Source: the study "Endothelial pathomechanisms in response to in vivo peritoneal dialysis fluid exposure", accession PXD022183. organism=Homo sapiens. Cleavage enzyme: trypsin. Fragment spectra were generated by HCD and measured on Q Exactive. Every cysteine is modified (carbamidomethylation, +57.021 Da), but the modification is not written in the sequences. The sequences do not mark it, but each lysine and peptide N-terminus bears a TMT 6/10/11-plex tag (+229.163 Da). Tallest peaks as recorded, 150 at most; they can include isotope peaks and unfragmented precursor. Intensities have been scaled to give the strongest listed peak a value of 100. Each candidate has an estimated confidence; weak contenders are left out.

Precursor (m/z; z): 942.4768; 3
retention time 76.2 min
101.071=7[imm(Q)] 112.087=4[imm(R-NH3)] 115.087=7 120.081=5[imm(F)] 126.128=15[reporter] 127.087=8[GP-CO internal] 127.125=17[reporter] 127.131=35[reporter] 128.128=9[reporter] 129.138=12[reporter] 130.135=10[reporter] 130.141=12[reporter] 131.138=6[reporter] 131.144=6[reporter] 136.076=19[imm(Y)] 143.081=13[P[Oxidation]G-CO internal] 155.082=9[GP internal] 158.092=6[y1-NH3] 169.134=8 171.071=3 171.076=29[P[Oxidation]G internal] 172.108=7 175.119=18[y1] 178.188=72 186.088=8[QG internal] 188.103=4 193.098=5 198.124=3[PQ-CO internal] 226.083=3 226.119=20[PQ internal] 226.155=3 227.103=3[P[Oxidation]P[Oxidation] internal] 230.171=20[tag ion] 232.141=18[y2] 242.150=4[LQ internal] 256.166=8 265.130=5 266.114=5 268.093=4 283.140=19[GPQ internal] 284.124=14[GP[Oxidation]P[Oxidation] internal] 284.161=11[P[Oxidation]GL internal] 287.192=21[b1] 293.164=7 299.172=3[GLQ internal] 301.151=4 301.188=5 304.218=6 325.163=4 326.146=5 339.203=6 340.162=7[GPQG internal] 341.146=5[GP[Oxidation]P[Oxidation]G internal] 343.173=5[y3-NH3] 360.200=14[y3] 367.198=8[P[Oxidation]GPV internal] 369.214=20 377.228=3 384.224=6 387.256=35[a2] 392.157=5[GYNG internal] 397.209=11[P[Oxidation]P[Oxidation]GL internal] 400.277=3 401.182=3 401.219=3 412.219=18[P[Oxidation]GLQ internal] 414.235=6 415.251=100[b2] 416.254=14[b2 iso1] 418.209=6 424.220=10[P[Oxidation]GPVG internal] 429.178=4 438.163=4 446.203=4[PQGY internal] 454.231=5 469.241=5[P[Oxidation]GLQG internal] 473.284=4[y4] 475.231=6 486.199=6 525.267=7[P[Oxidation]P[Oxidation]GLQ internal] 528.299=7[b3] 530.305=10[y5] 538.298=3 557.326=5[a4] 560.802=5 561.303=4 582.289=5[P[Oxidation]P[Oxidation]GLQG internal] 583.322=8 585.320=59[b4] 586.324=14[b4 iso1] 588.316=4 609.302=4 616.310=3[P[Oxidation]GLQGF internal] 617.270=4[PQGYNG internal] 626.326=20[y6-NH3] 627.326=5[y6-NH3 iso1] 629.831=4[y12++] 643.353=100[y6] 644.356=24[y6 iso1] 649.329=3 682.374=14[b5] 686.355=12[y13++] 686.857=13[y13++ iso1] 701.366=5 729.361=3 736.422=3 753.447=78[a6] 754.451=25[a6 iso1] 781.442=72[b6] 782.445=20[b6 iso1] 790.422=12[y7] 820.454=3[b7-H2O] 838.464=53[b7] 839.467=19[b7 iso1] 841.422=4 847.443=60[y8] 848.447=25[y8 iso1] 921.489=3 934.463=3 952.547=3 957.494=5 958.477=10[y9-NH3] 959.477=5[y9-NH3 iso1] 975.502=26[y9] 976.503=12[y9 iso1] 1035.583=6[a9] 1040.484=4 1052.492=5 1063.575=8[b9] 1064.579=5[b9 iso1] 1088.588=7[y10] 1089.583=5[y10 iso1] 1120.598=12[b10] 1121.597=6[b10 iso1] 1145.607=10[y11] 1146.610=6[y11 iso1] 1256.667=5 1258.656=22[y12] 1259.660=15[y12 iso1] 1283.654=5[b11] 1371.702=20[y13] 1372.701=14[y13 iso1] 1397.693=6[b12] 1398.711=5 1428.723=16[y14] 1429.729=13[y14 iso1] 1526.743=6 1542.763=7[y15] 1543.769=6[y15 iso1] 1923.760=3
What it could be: {"GQP[Oxidation]GPVGPQGYNGP[Oxidation]P[Oxidation]GLQGFP[Oxidation]GLQGR": "90%"}
Calculated monoisotopic mass: 2824.4095 Da | Precursor mass error: -0.3 ppm | Share of listed intensity explained: 82% | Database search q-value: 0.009 | From protein: Collagen alpha-2(IV) chain (COL4A2, P08572) | Location: 61-86 | Neutral mass: 2824.409 Da